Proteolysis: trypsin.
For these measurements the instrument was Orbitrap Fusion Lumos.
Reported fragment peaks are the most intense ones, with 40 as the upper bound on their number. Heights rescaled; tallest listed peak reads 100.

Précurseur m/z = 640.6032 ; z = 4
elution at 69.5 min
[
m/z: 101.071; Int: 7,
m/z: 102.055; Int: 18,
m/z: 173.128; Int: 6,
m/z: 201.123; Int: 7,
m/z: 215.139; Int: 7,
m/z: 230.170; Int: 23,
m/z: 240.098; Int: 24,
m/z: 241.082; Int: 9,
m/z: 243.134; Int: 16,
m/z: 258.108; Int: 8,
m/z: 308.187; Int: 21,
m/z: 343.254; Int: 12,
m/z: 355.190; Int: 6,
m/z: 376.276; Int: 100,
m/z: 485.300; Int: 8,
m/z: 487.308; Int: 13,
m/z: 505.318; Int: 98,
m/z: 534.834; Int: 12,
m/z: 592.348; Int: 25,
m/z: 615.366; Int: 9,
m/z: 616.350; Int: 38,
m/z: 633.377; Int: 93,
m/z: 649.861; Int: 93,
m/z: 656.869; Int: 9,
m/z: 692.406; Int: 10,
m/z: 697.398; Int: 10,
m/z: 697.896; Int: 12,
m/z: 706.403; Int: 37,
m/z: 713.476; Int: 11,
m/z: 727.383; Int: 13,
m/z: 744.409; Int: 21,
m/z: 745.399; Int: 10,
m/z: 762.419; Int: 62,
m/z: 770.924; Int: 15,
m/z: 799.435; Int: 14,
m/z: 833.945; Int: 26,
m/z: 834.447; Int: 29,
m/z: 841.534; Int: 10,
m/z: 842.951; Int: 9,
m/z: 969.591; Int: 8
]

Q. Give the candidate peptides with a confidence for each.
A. IK(+229.16)LEQQVDDLEGSLEQEK(+229.16) (prob. 99%)

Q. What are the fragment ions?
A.
- 101.071: imm(Q)
- 102.055: imm(E)
- 173.128: internal-SL-CO
- 201.123: internal-SL
- 215.139: internal-LE-CO
- 230.170: intact tag
- 240.098: internal-EQ-H2O
- 243.134: internal-LE
- 258.108: internal-EQ
- 308.187: y3-H2O++
- 376.276: y1
- 485.300: b6++
- 487.308: y2-H2O
- 505.318: y2
- 534.834: b7++
- 592.348: b8++
- 615.366: y3-H2O
- 616.350: y3-NH3
- 633.377: y3
- 649.861: b9++
- 697.398: b10-H2O++
- 697.896: b10-NH3++
- 706.403: b10++
- 713.476: b4
- 744.409: y4-H2O
- 745.399: y4-NH3
- 762.419: y4
- 770.924: b11++
- 799.435: b12++
- 833.945: b13-H2O++
- 834.447: b13-H2O++ isotope
- 841.534: b5
- 842.951: b13++
- 969.591: b6

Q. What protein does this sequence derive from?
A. Myosin-2 (Myh2, G3UW82), residues 1032 to 1049; number of other genes with the same peptide: 1.

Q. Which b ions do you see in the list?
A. b4, b5, b6, b7, b8, b9, b10, b11, b12 and b13.

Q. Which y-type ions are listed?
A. y1, y2, y3 and y4.